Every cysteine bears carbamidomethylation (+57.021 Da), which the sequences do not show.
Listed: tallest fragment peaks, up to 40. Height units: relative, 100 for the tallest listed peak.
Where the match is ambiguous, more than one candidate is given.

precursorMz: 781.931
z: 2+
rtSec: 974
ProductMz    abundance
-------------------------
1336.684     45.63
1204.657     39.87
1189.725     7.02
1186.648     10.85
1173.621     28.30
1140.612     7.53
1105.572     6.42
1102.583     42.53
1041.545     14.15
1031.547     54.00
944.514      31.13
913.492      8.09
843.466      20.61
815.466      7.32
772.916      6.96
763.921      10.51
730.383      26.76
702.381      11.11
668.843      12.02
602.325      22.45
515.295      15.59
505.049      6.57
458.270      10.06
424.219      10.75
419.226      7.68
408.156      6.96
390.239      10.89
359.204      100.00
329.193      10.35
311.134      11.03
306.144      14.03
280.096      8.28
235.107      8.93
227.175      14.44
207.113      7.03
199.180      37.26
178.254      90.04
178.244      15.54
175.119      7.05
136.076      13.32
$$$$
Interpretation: no reliable match
Observed mass: 1561.847 Da

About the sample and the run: Biological source: Homo sapiens. The proteins underwent trypsin digestion. Mass spectrometer: Orbitrap Fusion Lumos. Fragmentation method: HCD.